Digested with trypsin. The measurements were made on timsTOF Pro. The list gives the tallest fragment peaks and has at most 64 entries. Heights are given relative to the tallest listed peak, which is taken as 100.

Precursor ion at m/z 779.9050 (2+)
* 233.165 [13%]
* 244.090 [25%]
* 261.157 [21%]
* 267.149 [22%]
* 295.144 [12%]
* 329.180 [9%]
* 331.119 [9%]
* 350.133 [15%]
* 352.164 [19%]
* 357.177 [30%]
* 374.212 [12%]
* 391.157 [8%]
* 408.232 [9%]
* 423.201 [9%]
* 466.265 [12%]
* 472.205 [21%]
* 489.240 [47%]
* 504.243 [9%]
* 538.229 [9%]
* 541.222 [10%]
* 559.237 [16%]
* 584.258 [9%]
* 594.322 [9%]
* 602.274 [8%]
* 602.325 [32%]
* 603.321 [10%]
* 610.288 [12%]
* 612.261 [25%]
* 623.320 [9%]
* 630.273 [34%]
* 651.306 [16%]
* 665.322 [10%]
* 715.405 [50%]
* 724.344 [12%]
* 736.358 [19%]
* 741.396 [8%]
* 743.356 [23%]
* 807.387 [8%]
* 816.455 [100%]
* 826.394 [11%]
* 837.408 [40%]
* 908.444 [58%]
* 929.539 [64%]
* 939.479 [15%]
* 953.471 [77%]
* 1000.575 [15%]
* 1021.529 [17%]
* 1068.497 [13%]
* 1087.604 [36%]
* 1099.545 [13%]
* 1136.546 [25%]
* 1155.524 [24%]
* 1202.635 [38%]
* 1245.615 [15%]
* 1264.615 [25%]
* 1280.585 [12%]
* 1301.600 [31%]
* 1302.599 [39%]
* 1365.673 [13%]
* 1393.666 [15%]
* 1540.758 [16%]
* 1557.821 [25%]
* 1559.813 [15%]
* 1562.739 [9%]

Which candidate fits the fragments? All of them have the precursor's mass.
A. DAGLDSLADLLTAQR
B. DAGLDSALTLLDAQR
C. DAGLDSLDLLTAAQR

DAGLDSALTLLDAQR, candidate B.

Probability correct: 0.99
Ions assigned:
b3: 244.090
a4: 329.180
b4: 357.177
y3: 374.212
b5: 472.205
y4: 489.240
b6-H2O: 541.222
b6: 559.237
a7: 602.274
y5: 602.325
b7-H2O: 612.261
b7: 630.273
y6: 715.405
b8: 743.356
y7: 816.455
b9-H2O: 826.394
y8: 929.539
b10-H2O: 939.479
y9: 1000.575
y10: 1087.604
y11: 1202.635